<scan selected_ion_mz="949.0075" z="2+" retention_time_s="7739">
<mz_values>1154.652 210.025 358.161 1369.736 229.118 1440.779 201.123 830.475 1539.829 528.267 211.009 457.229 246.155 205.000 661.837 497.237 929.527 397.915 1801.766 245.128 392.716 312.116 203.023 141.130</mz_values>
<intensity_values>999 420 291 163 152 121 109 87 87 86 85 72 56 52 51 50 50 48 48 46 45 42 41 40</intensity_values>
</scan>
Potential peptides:
#1 DLEVASQPQVSDVLAVAR (0.90)
Chemical formula: C81H137N23O29 | Precursor mass error: +2.7 ppm | Organism: Trypanosoma cruzi | Residues whose order the peaks leave open: D1-L2, S6-Q7, P8-V10, S11-V16, A17-R18
Fragment annotation: 201.123 a2, 229.118 b2, 246.155 y2, 358.161 b3, 457.229 b4, 528.267 b5, 830.475 y8, 1154.652 y11, 1369.736 y13, 1440.779 y14

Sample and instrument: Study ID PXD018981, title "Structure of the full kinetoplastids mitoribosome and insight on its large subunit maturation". The study covers Leishmania tarentolae and Trypanosoma cruzi cruzi. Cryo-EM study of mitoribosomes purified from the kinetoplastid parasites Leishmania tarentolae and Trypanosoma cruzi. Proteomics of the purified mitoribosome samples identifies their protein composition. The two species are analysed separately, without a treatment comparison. Digestion protease: trypsin. The peptides were measured on Q Exactive.